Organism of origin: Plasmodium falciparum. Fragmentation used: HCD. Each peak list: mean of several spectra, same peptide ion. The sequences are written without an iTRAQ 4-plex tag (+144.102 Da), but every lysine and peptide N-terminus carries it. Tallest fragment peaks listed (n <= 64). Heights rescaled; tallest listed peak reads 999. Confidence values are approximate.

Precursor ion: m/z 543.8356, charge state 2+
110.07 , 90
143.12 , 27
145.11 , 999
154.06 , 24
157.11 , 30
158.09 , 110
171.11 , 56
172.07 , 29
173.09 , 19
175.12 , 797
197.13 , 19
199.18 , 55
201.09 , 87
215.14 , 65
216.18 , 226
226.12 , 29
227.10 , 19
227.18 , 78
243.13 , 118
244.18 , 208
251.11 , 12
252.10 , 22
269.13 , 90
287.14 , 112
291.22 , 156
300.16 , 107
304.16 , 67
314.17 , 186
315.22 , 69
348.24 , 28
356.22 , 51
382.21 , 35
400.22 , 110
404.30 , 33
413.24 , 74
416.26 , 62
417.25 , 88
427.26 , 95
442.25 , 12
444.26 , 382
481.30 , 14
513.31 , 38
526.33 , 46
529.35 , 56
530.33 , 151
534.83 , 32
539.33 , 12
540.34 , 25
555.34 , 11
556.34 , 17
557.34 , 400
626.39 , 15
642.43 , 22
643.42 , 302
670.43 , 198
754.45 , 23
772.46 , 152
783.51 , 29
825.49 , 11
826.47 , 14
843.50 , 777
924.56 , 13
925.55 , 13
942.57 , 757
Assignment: VAELLLER
Certainty: confident, 99%
Theoretical neutral mass: 1085.6566 Da | Matched intensity: 78%
What each peak is: 145.11 is tag ion | 157.11 is y1-H2O+ | 158.09 is y1-NH3+ | 173.09 is internal-AE-CO | 175.12 is y1+ | 199.18 is internal-LL-CO | 201.09 is internal-AE | 215.14 is internal-EL-CO | 216.18 is a1+ | 227.18 is internal-LL | 243.13 is internal-EL | 244.18 is b1+ | 287.14 is y2-NH3+ | 304.16 is y2+ | 314.17 is internal-AEL | 315.22 is b2+ | 356.22 is internal-ELL | 400.22 is y3-NH3+ | 416.26 is a3+ | 417.25 is y3+ | 427.26 is internal-AELL | 444.26 is b3+ | 513.31 is y4-NH3+ | 529.35 is a4+ | 530.33 is y4+ | 534.83 is p-H2O++ | 539.33 is b4-H2O+ | 557.34 is b4+ | 626.39 is y5-NH3+ | 642.43 is a5+ | 643.42 is y5+ | 670.43 is b5+ | 754.45 is y6-H2O+ | 772.46 is y6+ | 783.51 is b6+ | 825.49 is y7-H2O+ | 826.47 is y7-NH3+ | 843.50 is y7+